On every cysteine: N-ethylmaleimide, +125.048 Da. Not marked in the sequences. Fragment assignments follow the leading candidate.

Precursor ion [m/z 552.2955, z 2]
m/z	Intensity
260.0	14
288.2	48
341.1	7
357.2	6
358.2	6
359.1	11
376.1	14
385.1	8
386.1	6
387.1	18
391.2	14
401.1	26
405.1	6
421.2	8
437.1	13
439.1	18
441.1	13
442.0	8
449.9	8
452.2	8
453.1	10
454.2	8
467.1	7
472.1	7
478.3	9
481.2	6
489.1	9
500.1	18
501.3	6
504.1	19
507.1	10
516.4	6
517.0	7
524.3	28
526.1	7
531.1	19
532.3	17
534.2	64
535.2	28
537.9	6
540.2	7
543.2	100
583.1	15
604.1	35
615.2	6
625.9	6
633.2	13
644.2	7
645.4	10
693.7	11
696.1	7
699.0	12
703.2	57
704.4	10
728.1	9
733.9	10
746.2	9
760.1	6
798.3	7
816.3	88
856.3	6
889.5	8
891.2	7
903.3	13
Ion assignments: 260.0 = a2, 288.2 = b2, 376.1 = y3, 401.1 = b3, 489.1 = y4, 500.1 = b4, 543.2 = precursor-H2O²⁺, 604.1 = y5, 615.2 = b5, 703.2 = y6, 728.1 = b6, 816.3 = y7
Peptide: TWIVDISNR (99%)
Monoisotopic mass: 1102.5771 Da
Error: -0.6 ppm
Intensity explained: 42%
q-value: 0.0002

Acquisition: Peptides were generated by digestion with trypsin. Recorded with CID fragmentation (instrument: Orbitrap Fusion Lumos). Expect fragment mass errors of up to 0.5 m/z.